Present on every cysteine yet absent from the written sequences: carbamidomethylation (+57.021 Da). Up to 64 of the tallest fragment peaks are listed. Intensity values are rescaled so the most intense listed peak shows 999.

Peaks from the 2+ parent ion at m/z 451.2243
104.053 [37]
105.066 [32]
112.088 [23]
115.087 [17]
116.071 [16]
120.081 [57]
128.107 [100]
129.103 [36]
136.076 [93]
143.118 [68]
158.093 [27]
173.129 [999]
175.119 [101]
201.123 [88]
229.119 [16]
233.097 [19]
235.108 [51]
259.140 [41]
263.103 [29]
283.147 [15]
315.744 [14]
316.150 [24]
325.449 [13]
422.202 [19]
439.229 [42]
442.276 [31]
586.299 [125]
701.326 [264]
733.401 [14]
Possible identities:
1. SIDFYTR | very strong, 98%
PTMs: none
Molecular formula: C41H60N10O13
Monoisotopic mass: 900.4341 Da
Explained intensity: 83%
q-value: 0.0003
Source protein: Lactoylglutathione lyase (gloA1, Q0KEA4)
Interpreted peaks: a2 = 173.129 | y5 = 701.326 | y4 = 586.299 | y1 = 175.119 | immonium Y = 136.076 | b2 = 201.123 | immonium F = 120.081 | int DF-28 = 235.108 | y3 = 439.229 | y2-17 = 259.140 | int DF = 263.103 | y1-17 = 158.093 | b3 = 316.150 | immonium R-17 = 112.088 | y3-17 = 422.202 | int ID = 229.119

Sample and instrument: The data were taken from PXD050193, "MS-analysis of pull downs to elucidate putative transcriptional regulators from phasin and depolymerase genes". The sample material stems from Cupriavidus necator H16. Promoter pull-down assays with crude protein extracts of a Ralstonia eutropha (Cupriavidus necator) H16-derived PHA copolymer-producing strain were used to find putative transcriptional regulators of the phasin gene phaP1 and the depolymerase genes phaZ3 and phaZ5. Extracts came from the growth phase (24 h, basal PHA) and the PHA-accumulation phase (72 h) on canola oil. The sample: strain: Re2058/pCB113 (derived from H16); material: promoter pull-down eluate from crude protein extract; medium: mineral salts medium with canola oil and urea; treatment: promoter DNA pull-down. The digest was prepared with trypsin. Tandem mass spectra were obtained on Q Exactive HF. Processing: isotope clusters collapsed and converted to charge 1; other peaks left as measured.